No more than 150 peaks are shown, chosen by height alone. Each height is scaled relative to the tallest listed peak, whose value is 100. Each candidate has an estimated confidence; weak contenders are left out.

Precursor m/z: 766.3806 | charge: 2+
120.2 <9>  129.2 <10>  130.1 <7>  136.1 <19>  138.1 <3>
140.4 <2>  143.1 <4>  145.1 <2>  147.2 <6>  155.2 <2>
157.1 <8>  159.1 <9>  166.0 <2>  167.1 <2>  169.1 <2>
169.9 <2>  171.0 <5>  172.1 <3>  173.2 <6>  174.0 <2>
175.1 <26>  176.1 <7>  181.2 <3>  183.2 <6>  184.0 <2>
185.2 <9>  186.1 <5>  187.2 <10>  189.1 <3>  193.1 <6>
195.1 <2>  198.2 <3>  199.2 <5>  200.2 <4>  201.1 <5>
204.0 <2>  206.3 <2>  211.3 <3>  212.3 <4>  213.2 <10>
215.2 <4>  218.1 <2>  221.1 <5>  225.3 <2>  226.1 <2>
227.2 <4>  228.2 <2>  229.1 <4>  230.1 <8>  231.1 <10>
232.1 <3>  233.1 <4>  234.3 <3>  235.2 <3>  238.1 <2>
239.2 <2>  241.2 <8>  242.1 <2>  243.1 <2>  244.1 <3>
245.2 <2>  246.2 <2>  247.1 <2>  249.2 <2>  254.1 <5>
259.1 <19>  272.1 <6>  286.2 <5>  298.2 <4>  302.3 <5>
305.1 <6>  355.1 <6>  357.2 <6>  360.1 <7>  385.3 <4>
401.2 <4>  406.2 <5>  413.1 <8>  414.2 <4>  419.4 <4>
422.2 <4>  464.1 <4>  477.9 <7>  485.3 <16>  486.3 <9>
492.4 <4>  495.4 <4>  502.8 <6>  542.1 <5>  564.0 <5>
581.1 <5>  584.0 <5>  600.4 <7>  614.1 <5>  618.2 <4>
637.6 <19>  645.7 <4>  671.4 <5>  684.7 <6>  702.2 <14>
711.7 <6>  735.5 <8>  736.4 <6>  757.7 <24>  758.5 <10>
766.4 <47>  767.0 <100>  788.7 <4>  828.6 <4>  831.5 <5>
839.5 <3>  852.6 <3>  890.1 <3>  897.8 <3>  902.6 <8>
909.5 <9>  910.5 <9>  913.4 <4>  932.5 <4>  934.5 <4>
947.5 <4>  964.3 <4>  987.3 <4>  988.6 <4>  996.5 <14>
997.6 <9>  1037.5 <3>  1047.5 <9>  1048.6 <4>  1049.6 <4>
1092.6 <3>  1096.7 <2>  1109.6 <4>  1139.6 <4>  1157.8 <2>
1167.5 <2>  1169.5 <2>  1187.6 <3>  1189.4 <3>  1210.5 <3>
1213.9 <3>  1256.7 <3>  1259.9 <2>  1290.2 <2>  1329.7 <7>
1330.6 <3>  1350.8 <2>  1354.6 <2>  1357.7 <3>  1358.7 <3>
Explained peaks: y1 175.1, y3 485.3, y4 600.4, y9^2+ 564.0, y10^2+ 637.6, y11^2+ 702.2, b2 259.1, b3 406.2, b8 932.5, b9 1047.5, b10 1210.5, b11 1357.7, y1-H2O 157.1, b2-H2O 241.2, a2 231.1, parent-H2O^2+ 757.7, Imm-F 120.2, Imm-Y 136.1, b9 isotope 1048.6, b11 isotope 1358.7
Plausible peptides:
#1 EEFLSGLRDYFR (prob. 99%)
Modifications: none | Elemental formula: C70H102N18O21 | Calculated mass: 1530.7467 Da | Mass error: -0.0 ppm | Explained intensity: 23% | Cleavages seen: 7 of 11 | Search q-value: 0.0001 | Protein: Aminopeptidase N (MSMEI_4573, I7FI17) | Species: Mycolicibacterium smegmatis | Neutral mass: 1530.747 Da

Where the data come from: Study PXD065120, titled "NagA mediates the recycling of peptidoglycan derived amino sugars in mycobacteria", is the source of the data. Species of origin: Mycolicibacterium smegmatis. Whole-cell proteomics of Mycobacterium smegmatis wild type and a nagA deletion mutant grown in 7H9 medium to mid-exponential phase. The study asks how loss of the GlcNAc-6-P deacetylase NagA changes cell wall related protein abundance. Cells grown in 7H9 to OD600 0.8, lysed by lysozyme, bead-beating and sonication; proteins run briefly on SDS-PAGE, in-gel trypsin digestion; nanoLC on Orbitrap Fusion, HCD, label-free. The sample: material: whole cells; medium: Middlebrook 7H9; time: mid-exponential phase (OD600 0.8); genotype: wild type. Protein digestion was performed with trypsin. The peptides were measured on Orbitrap Fusion. The fragment scans are low resolution (about ±0.5 m/z).